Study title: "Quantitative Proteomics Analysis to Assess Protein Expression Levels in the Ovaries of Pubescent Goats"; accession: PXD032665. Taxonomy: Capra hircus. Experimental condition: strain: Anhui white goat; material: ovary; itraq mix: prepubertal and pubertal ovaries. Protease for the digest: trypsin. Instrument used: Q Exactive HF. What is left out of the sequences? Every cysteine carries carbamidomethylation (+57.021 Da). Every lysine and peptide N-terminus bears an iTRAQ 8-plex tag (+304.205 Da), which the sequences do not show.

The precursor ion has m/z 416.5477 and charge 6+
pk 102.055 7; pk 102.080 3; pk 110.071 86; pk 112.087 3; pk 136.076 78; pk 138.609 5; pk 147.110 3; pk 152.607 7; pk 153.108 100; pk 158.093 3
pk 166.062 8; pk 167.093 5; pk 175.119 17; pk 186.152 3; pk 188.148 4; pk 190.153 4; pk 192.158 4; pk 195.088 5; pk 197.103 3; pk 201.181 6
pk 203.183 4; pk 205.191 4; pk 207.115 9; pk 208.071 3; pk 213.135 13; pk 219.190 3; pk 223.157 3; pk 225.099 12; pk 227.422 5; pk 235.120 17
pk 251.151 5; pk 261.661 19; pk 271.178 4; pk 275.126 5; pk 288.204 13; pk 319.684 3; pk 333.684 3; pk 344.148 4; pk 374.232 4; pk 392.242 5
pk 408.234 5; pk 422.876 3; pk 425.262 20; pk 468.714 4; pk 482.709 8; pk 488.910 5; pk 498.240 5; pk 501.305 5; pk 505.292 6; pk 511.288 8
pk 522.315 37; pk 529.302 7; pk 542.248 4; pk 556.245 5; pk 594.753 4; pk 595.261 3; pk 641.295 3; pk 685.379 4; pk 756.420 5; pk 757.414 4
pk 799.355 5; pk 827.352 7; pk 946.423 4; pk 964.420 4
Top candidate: SHHGEEERPEFVAYPHLR
Est. probability: 99%
Modified residues: only the fixed ones
Molecular formula: C104[13C]7H164N33[15N]O32
Calculated mass: 2493.2456 Da
Mass error: -1.2 ppm
Share of listed intensity explained: 60%
Backbone bonds with an ion: 11 of 17
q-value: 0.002
Protein match: Cytochrome c oxidase subunit (LOC102172376, A0A452G5U6)
Organism: Capra hircus
Neutral mass: 2493.243 Da
Assigned peaks: immonium H (110.071) | immonium Y (136.076) | y4 (522.315) | y3 (425.262) | y4++ (261.661) | y1 (175.119) | internal-PH (235.120) | y2 (288.204) | y3++ (213.135) | b2-H2O (511.288) | b2 (529.302) | immonium E (102.055) | y4-NH3 (505.292) | b1 (392.242) | b10+++ (498.240) | y3-NH3 (408.234) | internal-HG (195.088) | internal-HG-CO (167.093) | y6 (756.420) | internal-HL (251.151) | internal-HH (275.126) | a2 (501.305) | y5 (685.379) | y2-NH3 (271.178) | internal-HL-CO (223.157) | y1-NH3 (158.093) | b3++ (333.684) | immonium R-NH3 (112.087) | b8+++ (422.876)